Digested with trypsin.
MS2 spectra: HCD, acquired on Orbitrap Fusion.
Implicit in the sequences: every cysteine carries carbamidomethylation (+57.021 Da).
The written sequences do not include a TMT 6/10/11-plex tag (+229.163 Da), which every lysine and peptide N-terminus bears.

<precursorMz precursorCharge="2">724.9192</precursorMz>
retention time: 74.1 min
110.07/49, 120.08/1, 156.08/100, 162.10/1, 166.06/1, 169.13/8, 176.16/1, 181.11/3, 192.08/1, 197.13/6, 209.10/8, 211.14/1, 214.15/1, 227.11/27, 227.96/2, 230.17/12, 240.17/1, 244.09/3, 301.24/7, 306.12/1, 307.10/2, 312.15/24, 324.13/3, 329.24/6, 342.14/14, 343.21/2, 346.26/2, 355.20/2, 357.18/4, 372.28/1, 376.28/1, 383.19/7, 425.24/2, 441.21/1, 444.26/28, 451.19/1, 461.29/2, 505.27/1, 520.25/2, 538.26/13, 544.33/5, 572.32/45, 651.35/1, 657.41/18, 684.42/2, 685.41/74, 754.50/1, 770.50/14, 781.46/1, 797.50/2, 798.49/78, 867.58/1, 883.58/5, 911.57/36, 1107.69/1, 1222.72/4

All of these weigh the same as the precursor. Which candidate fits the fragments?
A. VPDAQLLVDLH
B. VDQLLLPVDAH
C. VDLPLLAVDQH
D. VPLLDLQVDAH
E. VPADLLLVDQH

Answer: B (VDQLLLPVDAH). b and y ions matched in the spectrum: 2 for A, 14 for B, 3 for C, 7 for D and 2 for E.

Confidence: 99%
Annotation: {"156.08": "y1", "227.11": "y2", "342.14": "y3", "441.21": "y4", "538.26": "y5", "651.35": "y6", "329.24": "b1", "444.26": "b2", "572.32": "b3", "685.41": "b4", "798.49": "b5", "911.57": "b6", "1107.69": "b8", "1222.72": "b9", "209.10": "y2-18", "324.13": "y3-18", "520.25": "y5-18", "781.46": "b5-17", "301.24": "a1", "544.33": "a3", "657.41": "a4", "770.50": "a5", "883.58": "a6", "169.13": "PV-28 internal", "197.13": "PV internal", "211.14": "LP internal", "244.09": "DQ internal", "312.15": "PVD internal", "357.18": "DQL internal", "383.19": "PVDA internal", "425.24": "LPVD internal", "110.07": "Imm-H", "230.17": "cleaved tag"}